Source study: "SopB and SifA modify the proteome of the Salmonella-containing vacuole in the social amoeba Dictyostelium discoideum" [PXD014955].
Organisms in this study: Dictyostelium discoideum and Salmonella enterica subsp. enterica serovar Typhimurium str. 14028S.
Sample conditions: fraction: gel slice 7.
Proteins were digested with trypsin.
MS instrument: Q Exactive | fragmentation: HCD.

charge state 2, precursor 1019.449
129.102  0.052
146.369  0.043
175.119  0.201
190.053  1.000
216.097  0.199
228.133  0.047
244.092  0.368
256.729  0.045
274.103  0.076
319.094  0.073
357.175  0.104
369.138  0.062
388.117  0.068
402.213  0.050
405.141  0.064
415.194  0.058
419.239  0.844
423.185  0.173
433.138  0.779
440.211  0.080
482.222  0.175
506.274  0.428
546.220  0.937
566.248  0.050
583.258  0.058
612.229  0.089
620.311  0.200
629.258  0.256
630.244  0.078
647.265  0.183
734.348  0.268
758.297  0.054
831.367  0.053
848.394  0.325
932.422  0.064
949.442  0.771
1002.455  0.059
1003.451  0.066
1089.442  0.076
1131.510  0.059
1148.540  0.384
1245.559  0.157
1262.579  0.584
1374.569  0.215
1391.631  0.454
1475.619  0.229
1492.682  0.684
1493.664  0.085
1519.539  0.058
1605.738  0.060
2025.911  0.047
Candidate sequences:
#1 [Acetyl]-M[Oxidation]ENLTENQATNNNSPFR, probability 99%
Mods: acetylation on the N-terminus and oxidation on M1
Intensity explained: 88%
Backbone bonds with an ion: 14 of 16
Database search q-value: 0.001
Protein match: Probable pyridoxal 5'-phosphate synthase subunit pdx1 (pdx1, Q54J47)
Location: 1-17
Taxon: Dictyostelium discoideum
Measured neutral mass: 2036.883 Da
Order not shown by the fragments: Q8-A9, P15-F16
Fragment matches: y1 at 175.119, y3 at 419.239, y4 at 506.274, y5 at 620.311, y6 at 734.348, y7 at 848.394, y8 at 949.442, y10 at 1148.540, y11 at 1262.579, y12 at 1391.631, y13 at 1492.682, y14 at 1605.738, b1 at 190.053, b2 at 319.094, b3 at 433.138, b4 at 546.220, b5 at 647.265, b9 at 1089.442, y3-NH3 at 402.213, y7-NH3 at 831.367, y8-NH3 at 932.422, y9-NH3 at 1003.451, y10-NH3 at 1131.510, y11-NH3 at 1245.559, b3-CH4SO at 369.138, b4-CH4SO at 482.222, b5-H2O at 629.258, b5-NH3 at 630.244, b6-H2O at 758.297, a3 at 405.141, int TN at 216.097, int NL at 228.133, int EN at 244.092, int ENL at 357.175, int NQAT at 415.194